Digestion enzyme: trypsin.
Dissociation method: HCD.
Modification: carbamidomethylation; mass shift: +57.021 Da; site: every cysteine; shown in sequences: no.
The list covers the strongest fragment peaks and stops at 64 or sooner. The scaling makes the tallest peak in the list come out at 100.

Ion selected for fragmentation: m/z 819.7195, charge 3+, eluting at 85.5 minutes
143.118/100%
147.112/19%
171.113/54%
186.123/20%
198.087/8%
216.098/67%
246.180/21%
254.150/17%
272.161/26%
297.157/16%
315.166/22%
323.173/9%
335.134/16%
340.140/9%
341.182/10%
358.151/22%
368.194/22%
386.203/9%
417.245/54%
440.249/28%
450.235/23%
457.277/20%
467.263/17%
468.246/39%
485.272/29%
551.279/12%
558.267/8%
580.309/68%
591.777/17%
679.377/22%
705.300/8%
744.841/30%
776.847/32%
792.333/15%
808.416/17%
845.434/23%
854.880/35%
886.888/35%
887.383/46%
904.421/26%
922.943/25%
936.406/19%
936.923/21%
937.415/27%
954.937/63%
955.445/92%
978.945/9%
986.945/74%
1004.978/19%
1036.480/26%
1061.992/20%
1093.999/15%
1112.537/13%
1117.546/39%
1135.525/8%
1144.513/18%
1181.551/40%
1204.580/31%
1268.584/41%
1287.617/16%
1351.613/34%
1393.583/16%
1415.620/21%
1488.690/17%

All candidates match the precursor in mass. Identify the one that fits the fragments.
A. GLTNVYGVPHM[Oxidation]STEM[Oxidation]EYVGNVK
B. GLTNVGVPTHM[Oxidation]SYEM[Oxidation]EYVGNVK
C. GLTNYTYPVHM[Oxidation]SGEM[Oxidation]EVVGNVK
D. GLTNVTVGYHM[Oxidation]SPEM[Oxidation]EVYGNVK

Option D, GLTNVTVGYHM[Oxidation]SPEM[Oxidation]EVYGNVK. The b and y ions that match come to 12 for A, 12 for B, 9 for C and 19 for D.

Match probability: 0.99
Annotation:
143.118,a2
147.112,y1
171.113,b2
198.087,int(TN-H2O)
216.098,int(TN)
246.180,y2
254.150,b3-H2O
272.161,b3
297.157,int(TNV-H2O)
315.166,int(TNV)
335.134,int(YGN)
358.151,int(GYH)
368.194,b4-H2O
386.203,b4
417.245,y4
457.277,a5
467.263,b5-H2O
468.246,b5-NH3
485.272,b5
580.309,y5
679.377,y6
744.841,y13-CH4SO 2+
776.847,y13 2+
808.416,y7
854.880,y15-CH4SO 2+
886.888,y15 2+
887.383,y15 2+ 13C
904.421,y16-CH4SO 2+
936.406,y16 2+
954.937,y17-CH4SO 2+
955.445,y8
986.945,y17 2+
1036.480,y18 2+
1117.546,y10-CH4SO
1181.551,y10
1204.580,y11-CH4SO
1268.584,y11
1351.613,y12-CH4SO
1415.620,y12